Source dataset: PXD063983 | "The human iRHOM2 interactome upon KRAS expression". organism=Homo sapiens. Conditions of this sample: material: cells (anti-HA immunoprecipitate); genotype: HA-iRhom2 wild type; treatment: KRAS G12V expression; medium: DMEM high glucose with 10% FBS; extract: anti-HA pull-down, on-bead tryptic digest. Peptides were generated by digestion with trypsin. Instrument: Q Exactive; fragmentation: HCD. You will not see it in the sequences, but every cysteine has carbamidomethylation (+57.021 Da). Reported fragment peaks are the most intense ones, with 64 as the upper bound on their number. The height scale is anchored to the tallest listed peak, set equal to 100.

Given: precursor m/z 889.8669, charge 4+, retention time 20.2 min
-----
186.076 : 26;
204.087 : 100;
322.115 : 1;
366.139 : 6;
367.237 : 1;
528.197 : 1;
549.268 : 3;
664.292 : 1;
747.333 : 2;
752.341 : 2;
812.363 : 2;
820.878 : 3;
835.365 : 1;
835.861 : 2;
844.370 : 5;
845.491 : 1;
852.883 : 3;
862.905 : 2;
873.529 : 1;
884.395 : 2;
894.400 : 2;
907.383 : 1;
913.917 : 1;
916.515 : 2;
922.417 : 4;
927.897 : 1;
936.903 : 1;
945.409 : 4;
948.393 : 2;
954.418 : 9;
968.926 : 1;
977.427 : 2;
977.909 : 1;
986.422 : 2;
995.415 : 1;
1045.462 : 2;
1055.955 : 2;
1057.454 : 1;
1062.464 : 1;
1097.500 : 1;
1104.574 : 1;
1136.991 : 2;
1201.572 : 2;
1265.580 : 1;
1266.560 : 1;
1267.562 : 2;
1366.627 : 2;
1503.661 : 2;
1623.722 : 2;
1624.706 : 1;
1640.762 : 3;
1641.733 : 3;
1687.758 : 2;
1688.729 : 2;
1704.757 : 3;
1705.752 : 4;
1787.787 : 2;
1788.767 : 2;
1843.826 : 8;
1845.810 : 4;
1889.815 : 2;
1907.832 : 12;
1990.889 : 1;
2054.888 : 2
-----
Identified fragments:
  549.268 y(4)
  664.292 y(5) +D
  948.393 y(7) +HM(+15.99)
  1265.580 y(10) +GFL
  1366.627 y(11) +T
  1503.661 y(12) +H
  752.341 y(12)++
  747.333 y(6)-CH4SO
  884.395 y(7)-CH4SO
  1201.572 y(10)-CH4SO
  322.115 b(3)-NH3
  186.076 HexNAc-H2O
  204.087 HexNAc
  366.139 HexHexNAc
  528.197 Hex2HexNAc
  852.883 Y0++
  954.418 Y1++
  1055.955 Y2++
  1136.991 Y3++
  1704.757 Y0
  1907.832 Y1
  1705.752 Y0 iso1
Plausible peptides:
1. SN(+1850.69)HTGFLHM(+15.99)DCEIK selected as M+1, 0.90
Modified residues: an N-glycan of composition HexNAc6Hex3Fuc1 on N2 and oxidation on M9; Molecular formula: C143H227N27O73S2; Calculated mass: 3554.4322 Da; Explained intensity: 68%; From protein: Inactive rhomboid protein 2 (RHBDF2, Q6PJF5); Residues whose order the peaks leave open: S1-N2, G5-L7, H8-M9, C11-K14